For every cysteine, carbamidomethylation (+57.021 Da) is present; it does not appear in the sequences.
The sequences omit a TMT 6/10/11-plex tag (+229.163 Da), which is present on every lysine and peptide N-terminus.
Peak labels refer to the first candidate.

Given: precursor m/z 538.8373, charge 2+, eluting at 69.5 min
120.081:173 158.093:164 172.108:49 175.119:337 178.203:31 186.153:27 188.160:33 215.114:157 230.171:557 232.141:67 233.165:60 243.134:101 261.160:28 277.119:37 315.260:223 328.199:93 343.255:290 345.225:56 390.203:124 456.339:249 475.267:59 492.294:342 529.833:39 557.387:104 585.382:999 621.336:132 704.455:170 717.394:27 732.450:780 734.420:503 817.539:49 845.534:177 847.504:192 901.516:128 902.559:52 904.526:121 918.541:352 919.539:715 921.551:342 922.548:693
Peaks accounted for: 175.119: y1+ +R, 232.141: y2+ +G, 345.225: y3+ +L, 492.294: y4+ +F, 621.336: y5+ +E, 734.420: y6+ +L, 343.255: b1+ +I, 456.339: b2+ +L, 585.382: b3+ +E, 732.450: b4+ +F, 845.534: b5+ +L, 902.559: b6+ +G, 158.093: y1-NH3+, 215.114: y2-NH3+, 328.199: y3-NH3+, 475.267: y4-NH3+, 717.394: y6-NH3+, 315.260: a1+, 557.387: a3+, 704.455: a4+, 817.539: a5+, 529.833: precursor-H2O++, 233.165: internal FL-CO, 243.134: internal LE, 261.160: internal FL, 277.119: internal EF, 390.203: internal LEF, 120.081: F immonium, 230.171: intact tag
Suggested sequence: ILEFLGR (prob. 0.98)
Modifications: only the fixed ones; Formula: C48[13C]4H86N11[15N]O12; Mass error: +0.7 ppm; Explained intensity: 70%; Bond coverage: 6 of 6; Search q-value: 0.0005; Measured neutral mass: 1075.660 Da

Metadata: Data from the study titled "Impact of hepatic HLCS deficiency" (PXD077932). Organism: Mus musculus. Recorded for this sample: run type: fraction series; material: liver; genotype: Hlcs floxed; time: 24 h fasted; tmt mix: eGFP-injected control and iCre-injected Hlcs liver knockout; fraction: 12. The proteins underwent trypsin digestion. Which instrument and fragmentation? Orbitrap Fusion Lumos and HCD.